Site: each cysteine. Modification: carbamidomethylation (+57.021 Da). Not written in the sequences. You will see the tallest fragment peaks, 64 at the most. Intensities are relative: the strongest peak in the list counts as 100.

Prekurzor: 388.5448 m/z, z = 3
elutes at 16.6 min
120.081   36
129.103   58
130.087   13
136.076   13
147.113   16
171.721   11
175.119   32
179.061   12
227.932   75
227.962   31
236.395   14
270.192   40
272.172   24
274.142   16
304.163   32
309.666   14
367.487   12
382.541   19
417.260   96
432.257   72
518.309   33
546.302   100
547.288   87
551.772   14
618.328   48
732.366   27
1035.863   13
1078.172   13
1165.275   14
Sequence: RLFEADKER - very strong, 99%
Chemical formula: C50H82N16O16; Monoisotopic mass: 1162.6095 Da; Mass error: +2.7 ppm; Intensity explained: 66%; Backbone bonds with an ion: 7 of 8; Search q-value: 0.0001; Source protein: Glucose-6-phosphate isomerase (Gpi, A0AAX6RH59); Residues: 28-36; Observed mass: 1162.613 Da; Residues the ladder does not order: R1-L2
Fragment annotation:
546.302 → b4+
417.260 → b3+
547.288 → y4+
432.257 → y3+
618.328 → y5+
270.192 → b2+
120.081 → imm. F
518.309 → a4+
304.163 → y2+
175.119 → y1+
732.366 → b6+
382.541 → parent-H2O+++
274.142 → y4++
309.666 → y5++

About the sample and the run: Species listed for the study: Mus musculus and Heterocephalus glaber. Experimental condition: extract: in-gel tryptic digest. Digestion enzyme: trypsin. These are HCD spectra acquired on Orbitrap Exploris 480.